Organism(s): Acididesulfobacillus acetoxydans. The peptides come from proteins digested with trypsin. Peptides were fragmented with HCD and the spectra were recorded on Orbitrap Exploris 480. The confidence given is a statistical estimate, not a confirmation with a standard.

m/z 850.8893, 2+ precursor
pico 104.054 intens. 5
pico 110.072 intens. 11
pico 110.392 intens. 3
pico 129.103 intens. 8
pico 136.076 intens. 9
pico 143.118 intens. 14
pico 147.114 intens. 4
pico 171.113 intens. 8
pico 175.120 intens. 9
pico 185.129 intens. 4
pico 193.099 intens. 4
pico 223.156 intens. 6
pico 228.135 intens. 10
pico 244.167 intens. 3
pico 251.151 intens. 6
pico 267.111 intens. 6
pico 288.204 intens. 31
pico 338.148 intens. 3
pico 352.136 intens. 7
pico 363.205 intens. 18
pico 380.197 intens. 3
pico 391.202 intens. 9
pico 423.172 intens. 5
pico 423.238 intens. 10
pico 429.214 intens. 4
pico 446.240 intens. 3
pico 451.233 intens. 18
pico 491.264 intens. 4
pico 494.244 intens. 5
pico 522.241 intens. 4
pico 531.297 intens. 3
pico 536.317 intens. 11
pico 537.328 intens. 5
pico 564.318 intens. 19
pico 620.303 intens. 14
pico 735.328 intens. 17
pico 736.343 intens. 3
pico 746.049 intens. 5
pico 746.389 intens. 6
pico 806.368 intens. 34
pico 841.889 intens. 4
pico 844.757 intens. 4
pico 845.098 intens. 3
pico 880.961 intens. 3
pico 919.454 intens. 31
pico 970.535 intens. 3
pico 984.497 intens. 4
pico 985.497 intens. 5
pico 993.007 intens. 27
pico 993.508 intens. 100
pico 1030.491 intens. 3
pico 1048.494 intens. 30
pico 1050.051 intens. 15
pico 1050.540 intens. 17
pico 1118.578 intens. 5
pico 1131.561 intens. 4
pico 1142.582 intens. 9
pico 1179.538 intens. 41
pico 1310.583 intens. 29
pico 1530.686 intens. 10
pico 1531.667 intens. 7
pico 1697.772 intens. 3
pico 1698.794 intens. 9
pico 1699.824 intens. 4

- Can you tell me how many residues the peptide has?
  It has 15 residues.

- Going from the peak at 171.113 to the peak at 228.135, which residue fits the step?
  Measured gap 57.022 versus residue mass 57.021: a match to glycine (G).

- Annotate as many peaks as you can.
  y1 at 175.120 | y3 at 363.205 | y4 at 491.264 | y5 at 620.303 | y6 at 735.328 | y7 at 806.368 | y8 at 919.454 | y9 at 1048.494 | y10 at 1179.538 | y11 at 1310.583 | y13 at 1530.686 | b2 at 171.113 | b3 at 228.135 | b4 at 391.202 | b5 at 522.241 | y9-H2O at 1030.491 | a2 at 143.118 | a5 at 494.244 | precursor-H2O++ at 841.889 | internal-LA at 185.129 | internal-GYM at 352.136 | imm M at 104.054 | imm Y at 136.076

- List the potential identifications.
  AVGYMMELADEQTSR [99%]

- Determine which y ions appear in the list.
  y1, y3, y4, y5, y6, y7, y8, y9, y10, y11 and y13.

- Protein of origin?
  Lactose synthase/undecaprenyldiphospho-muramoylpentapeptide beta-N-acetylglucosaminyltransferase (DEACI_0080, A0A8S0W1K8), residues 365 to 379.

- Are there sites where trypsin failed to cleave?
  Missed sites: 0.

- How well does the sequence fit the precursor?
  By calculation the m/z is 850.8846, which means an error of +5.6 ppm.